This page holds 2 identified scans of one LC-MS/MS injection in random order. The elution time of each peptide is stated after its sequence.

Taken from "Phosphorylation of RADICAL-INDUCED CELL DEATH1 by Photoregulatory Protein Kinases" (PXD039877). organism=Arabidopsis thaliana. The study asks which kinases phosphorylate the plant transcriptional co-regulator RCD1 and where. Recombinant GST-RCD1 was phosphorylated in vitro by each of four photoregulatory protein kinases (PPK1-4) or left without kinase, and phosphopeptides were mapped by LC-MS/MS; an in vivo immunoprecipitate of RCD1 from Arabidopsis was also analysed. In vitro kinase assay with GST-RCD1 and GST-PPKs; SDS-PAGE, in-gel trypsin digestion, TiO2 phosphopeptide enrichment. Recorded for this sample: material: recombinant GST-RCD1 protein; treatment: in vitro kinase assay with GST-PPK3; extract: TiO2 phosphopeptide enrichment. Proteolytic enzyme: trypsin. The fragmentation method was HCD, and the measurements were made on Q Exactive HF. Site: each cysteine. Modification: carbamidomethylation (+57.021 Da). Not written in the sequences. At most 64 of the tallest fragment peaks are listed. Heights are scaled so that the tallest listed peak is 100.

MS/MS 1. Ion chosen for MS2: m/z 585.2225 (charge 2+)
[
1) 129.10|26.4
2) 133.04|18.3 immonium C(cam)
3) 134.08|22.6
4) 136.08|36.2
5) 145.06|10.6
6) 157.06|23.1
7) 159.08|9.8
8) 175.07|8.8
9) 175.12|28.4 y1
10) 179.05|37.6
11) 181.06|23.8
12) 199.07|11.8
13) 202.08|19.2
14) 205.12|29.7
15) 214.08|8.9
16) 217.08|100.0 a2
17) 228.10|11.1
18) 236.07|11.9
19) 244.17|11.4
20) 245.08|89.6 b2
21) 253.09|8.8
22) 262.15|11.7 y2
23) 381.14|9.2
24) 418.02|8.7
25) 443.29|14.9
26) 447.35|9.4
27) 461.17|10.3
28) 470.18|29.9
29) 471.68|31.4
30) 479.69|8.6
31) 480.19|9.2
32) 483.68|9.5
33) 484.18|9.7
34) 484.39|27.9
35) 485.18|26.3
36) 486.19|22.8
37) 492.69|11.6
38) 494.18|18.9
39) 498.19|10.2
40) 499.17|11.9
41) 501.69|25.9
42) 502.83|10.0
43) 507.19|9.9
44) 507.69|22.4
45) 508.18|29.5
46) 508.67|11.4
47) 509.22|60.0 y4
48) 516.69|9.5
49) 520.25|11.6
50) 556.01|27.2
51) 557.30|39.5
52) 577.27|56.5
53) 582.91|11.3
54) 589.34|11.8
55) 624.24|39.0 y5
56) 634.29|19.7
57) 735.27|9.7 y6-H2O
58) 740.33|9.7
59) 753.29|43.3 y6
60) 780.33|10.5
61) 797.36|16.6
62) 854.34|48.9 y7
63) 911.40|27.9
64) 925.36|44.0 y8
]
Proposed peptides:
  DEATEDSCSR (confidence 0.99)
RT (min): 5.2

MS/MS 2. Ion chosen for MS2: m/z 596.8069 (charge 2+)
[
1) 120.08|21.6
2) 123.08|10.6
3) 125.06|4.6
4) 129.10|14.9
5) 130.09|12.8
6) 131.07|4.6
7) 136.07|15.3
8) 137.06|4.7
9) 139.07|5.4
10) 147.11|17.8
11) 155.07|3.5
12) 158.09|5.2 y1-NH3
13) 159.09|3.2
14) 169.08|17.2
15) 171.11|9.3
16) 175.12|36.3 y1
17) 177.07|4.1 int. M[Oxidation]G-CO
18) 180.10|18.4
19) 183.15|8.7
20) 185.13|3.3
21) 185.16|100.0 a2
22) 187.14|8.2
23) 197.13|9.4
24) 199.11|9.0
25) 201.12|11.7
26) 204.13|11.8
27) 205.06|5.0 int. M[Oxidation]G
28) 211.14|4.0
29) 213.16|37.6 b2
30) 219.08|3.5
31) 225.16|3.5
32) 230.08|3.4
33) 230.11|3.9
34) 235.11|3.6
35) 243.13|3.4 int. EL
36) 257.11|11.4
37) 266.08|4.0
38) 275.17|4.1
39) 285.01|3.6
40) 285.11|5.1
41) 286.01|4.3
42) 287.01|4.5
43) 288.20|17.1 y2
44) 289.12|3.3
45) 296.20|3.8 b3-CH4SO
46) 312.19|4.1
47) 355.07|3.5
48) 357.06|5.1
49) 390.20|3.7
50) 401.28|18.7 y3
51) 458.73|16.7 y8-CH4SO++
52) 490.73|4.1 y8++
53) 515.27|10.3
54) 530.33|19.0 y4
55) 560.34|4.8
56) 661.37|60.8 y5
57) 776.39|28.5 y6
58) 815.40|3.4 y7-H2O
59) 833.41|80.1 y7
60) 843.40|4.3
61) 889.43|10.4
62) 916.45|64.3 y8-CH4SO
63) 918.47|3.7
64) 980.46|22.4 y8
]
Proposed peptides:
  VIM[Oxidation]GN[Deamidated]MELLR (confidence 0.99)
RT (min): 11.4